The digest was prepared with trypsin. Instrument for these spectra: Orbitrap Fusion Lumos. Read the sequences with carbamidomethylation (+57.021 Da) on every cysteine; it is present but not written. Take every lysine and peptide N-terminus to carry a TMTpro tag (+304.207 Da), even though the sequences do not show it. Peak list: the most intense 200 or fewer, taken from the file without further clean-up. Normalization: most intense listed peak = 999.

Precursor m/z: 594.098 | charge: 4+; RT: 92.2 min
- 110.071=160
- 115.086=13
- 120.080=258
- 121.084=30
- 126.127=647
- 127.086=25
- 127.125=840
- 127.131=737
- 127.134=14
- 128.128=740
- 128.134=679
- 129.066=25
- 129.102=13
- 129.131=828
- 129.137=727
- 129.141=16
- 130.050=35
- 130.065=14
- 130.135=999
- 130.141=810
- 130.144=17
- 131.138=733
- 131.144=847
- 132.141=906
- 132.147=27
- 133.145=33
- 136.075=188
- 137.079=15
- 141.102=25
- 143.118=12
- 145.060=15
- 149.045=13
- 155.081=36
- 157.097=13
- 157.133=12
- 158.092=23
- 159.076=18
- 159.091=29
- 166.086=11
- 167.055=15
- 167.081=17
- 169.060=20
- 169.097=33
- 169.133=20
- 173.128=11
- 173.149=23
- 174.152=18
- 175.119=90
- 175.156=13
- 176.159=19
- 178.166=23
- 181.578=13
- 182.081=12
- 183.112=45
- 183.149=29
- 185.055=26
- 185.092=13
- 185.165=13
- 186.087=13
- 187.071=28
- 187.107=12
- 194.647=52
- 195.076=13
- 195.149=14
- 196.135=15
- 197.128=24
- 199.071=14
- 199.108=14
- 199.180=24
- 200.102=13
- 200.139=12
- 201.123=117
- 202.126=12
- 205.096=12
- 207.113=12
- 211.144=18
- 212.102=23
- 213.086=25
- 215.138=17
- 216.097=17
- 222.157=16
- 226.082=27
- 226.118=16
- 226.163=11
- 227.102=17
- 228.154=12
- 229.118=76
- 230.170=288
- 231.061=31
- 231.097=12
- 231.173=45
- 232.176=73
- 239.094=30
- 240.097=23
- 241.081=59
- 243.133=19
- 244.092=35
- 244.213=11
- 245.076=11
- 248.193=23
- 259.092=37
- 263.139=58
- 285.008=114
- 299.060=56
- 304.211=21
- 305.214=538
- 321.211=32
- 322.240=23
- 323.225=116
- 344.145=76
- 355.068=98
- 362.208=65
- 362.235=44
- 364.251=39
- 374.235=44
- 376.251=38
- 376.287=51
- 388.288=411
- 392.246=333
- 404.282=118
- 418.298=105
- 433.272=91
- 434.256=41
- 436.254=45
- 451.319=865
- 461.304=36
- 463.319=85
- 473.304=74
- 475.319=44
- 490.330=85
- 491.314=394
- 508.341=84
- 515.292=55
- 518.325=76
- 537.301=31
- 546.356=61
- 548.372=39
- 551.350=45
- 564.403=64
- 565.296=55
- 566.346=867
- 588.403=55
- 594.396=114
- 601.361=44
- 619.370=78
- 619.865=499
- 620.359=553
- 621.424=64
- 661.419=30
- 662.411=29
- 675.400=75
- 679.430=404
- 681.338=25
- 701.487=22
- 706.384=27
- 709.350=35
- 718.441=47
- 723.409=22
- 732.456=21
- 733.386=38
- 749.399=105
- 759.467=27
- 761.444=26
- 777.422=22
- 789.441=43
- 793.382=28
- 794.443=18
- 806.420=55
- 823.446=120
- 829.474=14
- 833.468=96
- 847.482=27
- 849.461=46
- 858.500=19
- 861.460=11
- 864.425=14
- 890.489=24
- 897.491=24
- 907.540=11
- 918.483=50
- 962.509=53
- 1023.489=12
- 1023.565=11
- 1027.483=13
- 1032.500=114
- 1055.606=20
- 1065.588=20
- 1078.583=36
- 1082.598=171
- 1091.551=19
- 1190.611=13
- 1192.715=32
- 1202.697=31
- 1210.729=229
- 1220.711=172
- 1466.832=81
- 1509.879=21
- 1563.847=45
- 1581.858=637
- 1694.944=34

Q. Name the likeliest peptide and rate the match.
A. SVEEGKIDDILDK (high, 99%)

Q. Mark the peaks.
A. 451.32 y1 | 226.16 y1(2+) | 566.35 y2 | 679.43 y3 | 907.54 y5 | 392.25 b1 | 491.31 b2 | 620.36 b3 | 749.40 b4 | 806.42 b5 | 619.87 b6(2+) | 1466.83 b8 | 1581.86 b9 | 1694.94 b10 | 661.42 y3-H2O | 473.30 b2-H2O | 1220.71 b6-H2O | 1563.85 b9-H2O | 364.25 a1 | 463.32 a2 | 159.08 internal-EG-CO | 169.06 internal-EG-H2O | 187.07 internal-EG | 201.12 internal-VE-CO | 229.12 internal-VE | 231.06 internal-DD | 231.10 internal-EE-CO | 241.08 internal-EE-H2O | 259.09 internal-EE | 344.15 internal-IDD | 490.33 internal-GK | 601.36 internal-EGK-H2O | 619.37 internal-EGK | 718.44 internal-GKID | 732.46 internal-EGKI | 305.21 cleaved tag | 126.13 reporter | 127.13 reporter | 127.13 reporter | 127.13 reporter | 128.13 reporter | 128.13 reporter | 129.13 reporter | 129.14 reporter | 129.14 reporter | 130.14 reporter | 130.14 reporter | 130.14 reporter | 131.14 reporter | 131.14 reporter | 132.14 reporter | 132.15 reporter | 133.15 reporter | 202.13 internal-VE-CO 13C